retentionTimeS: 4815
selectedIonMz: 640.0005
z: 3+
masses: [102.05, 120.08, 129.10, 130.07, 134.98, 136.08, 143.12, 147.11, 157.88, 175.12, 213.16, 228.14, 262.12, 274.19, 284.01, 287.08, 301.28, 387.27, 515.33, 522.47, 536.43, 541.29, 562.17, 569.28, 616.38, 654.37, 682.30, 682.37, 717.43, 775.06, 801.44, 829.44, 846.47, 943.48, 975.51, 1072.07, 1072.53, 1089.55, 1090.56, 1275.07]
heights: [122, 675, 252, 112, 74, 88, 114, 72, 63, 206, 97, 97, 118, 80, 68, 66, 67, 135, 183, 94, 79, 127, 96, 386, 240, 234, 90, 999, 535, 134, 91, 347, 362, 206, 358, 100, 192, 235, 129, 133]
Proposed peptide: REPWLFNEETTQIVR [99%]
Chemical formula: C86H132N24O26
Theoretical neutral mass: 1916.9745 Da
Intensity explained: 75%
Bond coverage: 11 of 14
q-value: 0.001
Source protein: Glucosidase II subunit alpha (551205, A0A7M7IXJ7)
Position in protein: 671-685
Protein's organism: Apis mellifera
Precursor neutral mass: 1916.980 Da
Residues the ladder does not order: R1-W4
Fragment ions: immonium E = 102.05, immonium F = 120.08, y1 = 175.12, int IV = 213.16, int FN = 262.12, y2 = 274.19, y3 = 387.27, y4 = 515.33, a4 = 541.29, b4 = 569.28, y5 = 616.38, a5 = 654.37, b5 = 682.37, y6 = 717.43, a6 = 801.44, b6 = 829.44, y7 = 846.47, b7 = 943.48, y8 = 975.51, b8 = 1072.53, y9 = 1089.55

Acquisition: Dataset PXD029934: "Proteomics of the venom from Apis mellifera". The sample was taken from Apis mellifera. Sample conditions: material: crude venom. The peptides come from proteins digested with trypsin. Instrument used: Q Exactive HF-X.